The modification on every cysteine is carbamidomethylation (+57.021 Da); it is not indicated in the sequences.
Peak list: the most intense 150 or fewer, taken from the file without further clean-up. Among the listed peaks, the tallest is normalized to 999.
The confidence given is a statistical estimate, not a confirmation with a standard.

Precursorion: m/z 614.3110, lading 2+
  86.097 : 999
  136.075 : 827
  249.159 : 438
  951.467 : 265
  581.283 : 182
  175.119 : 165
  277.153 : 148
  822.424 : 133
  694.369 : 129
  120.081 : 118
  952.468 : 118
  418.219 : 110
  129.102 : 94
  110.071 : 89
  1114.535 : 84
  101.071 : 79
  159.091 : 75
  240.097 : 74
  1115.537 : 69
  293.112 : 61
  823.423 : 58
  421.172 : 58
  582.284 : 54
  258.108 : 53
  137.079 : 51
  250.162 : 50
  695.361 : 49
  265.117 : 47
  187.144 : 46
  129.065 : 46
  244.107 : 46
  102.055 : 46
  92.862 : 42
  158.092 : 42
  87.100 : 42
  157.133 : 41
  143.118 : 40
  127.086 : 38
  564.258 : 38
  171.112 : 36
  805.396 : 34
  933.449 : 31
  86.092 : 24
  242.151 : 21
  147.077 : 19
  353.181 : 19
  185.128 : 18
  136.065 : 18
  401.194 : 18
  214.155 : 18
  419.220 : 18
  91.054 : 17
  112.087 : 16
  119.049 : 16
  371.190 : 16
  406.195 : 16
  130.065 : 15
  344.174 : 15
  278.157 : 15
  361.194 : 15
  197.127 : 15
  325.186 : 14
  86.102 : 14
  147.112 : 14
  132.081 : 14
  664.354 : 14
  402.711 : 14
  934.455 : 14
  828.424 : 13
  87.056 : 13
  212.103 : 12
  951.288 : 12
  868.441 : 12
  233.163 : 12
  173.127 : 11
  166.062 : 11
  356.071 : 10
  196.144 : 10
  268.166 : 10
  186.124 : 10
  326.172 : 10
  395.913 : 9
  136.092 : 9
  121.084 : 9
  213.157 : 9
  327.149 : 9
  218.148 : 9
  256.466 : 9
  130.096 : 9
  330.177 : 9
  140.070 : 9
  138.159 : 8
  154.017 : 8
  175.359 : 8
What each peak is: 175.119: y1 +R; 361.194: y2 +W; 418.219: y3 +G; 581.283: y4 +Y; 694.369: y5 +I; 822.424: y6 +Q; 951.467: y7 +E; 1114.535: y8 +Y; 277.153: b2 +IY; 406.195: b3 +E; 158.092: y1-NH3; 344.174: y2-NH3; 401.194: y3-NH3; 564.258: y4-NH3; 805.396: y6-NH3; 933.449: y7-H2O; 249.159: a2; 214.155: QI-CO internal; 240.097: EQ-H2O internal; 242.151: QI internal; 244.107: GW internal; 258.108: EQ internal; 265.117: YE-CO internal; 293.112: YE internal; 353.181: EQI-H2O internal; 371.190: EQI internal; 421.172: YEQ internal; 86.097: immonium L/I; 101.071: immonium Q; 102.055: immonium E; 112.087: immonium R-NH3; 136.075: immonium Y; 159.091: immonium W; 87.100: immonium L/I isotope; 137.079: immonium Y isotope; 250.162: a2 isotope; 278.157: b2 isotope; 419.220: y3 isotope; 582.284: y4 isotope; 823.423: y6 isotope; 934.455: y7-H2O isotope; 952.468: y7 isotope; 1115.537: y8 isotope
Potential peptides: {"IYEQIYGWR": "99%"}
Formula: C59H82N14O15; Calculated mass: 1226.6084 Da; Explained intensity: 81%; Bond coverage: 8 of 8; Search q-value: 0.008

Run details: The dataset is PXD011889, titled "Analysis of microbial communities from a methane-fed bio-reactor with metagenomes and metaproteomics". Urea lysis with sonication, reduction/alkylation, two-step trypsin digestion, high-pH reverse-phase fractionation pooled into four fractions; nanoLC (EASY-nLC 1000) C18 gradient, NSI, Q Exactive Plus data-dependent MS/MS (top 20). The sample: organism: bioreactor microbial community (Methylocystis, Pseudoxanthomonas, Meiothermus); treatment: methane with selenate as electron acceptor. The proteins had been digested by trypsin. These are HCD spectra acquired on Q Exactive Plus.